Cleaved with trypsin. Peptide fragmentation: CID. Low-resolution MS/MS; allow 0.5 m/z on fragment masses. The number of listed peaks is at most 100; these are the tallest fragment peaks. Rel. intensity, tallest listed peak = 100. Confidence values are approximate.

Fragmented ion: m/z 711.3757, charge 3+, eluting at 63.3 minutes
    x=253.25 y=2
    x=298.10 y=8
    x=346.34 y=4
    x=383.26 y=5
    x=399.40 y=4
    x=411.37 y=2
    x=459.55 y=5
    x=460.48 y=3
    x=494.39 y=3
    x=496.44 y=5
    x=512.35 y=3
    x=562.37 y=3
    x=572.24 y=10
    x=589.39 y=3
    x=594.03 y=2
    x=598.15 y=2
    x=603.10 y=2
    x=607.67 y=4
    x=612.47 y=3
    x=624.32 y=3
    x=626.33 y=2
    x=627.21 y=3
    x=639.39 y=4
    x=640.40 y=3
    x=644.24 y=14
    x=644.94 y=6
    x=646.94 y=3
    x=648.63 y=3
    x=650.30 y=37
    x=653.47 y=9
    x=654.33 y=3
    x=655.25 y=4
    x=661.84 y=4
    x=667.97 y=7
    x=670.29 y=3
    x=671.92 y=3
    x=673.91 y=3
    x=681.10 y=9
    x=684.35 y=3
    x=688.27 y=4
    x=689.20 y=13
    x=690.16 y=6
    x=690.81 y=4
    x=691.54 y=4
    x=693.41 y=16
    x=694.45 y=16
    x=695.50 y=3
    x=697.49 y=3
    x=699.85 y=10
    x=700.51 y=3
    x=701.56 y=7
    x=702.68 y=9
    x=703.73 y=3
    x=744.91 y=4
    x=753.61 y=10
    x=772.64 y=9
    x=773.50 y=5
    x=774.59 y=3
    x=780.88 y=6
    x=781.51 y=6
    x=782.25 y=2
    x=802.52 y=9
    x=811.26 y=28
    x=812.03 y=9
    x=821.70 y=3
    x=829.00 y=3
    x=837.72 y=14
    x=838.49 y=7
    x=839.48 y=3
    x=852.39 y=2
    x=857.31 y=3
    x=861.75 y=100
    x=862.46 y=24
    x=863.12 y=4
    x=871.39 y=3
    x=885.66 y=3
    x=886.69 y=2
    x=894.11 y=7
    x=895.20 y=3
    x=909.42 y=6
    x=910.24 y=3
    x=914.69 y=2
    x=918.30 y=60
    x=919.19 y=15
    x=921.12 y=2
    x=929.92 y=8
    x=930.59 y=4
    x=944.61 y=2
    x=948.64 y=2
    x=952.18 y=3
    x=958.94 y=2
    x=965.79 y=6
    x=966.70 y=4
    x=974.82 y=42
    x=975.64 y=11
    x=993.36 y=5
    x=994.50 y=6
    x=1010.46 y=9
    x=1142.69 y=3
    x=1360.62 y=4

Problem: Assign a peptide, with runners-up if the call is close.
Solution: LAILTDEEKEAM(ox)AELIAQK, high, 99%

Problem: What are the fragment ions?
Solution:
m/z 861.75: y15^2+
m/z 918.30: y16^2+
m/z 974.82: y17^2+
m/z 650.30: y17^3+
m/z 811.26: y14^2+
m/z 644.24: y17-18^3+ or y17-17^3+
m/z 837.72: b15^2+
m/z 689.20: y12^2+
m/z 572.24: y5
m/z 753.61: y13^2+
m/z 1010.46: y18^2+
m/z 772.64: y7 or b14-17^2+
m/z 681.10: b12^2+
m/z 298.10: b3
m/z 929.92: b17^2+
m/z 1360.62: b12
m/z 624.32: y11^2+
m/z 512.35: b5
m/z 627.21: b6

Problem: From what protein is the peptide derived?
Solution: DNA-directed RNA polymerase subunit omega (rpoZ, A0A1M5X433, Butyrivibrio fibrisolvens), residues 71 to 89.

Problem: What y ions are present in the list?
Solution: y5, y11, y12, y13, y14, y15, y16, y17 and y18.